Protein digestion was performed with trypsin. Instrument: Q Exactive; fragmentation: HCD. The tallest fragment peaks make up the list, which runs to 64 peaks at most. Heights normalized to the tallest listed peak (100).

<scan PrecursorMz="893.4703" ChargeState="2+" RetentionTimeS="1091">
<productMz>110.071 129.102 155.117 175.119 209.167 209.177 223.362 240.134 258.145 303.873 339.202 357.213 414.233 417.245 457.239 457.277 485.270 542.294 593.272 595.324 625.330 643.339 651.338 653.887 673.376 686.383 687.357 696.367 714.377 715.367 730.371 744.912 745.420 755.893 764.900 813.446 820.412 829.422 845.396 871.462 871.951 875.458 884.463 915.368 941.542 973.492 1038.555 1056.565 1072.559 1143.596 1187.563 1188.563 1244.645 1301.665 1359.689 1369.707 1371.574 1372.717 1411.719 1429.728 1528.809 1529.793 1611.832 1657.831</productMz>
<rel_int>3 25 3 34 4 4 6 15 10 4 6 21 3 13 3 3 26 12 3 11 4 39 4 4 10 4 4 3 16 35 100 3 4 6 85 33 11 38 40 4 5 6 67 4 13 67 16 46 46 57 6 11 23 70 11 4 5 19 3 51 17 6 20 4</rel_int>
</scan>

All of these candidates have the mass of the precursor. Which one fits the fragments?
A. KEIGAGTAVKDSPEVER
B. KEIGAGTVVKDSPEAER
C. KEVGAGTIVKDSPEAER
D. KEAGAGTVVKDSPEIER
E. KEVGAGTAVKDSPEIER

The answer is KEVGAGTAVKDSPEIER, option E. Matched b and y ions: 8 for A, 8 for B, 20 for C, 20 for D and 29 for E.

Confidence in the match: 0.99
Annotated peaks: y1 at 175.12, b2-H2O at 240.13, b2 at 258.15, b3-H2O at 339.20, b3 at 357.21, b4 at 414.23, y3 at 417.25, a5 at 457.28, b5 at 485.27, b6 at 542.29, b7-H2O at 625.33, b7 at 643.34, y12++ at 651.34, a8 at 686.38, b8-H2O at 696.37, b8 at 714.38, y14++ at 715.37, y6 at 730.37, y15-H2O++ at 755.89, y15++ at 764.90, b9 at 813.45, y16-H2O++ at 820.41, y16++ at 829.42, y7 at 845.40, parent-H2O++ at 884.46, b10 at 941.54, y8 at 973.49, b11-H2O at 1038.56, b11 at 1056.57, y9 at 1072.56, b12 at 1143.60, y11 at 1244.65, y12 at 1301.67, b14 at 1369.71, y13 at 1372.72, y14-H2O at 1411.72, y14 at 1429.73, y15 at 1528.81, b16 at 1611.83, y16 at 1657.83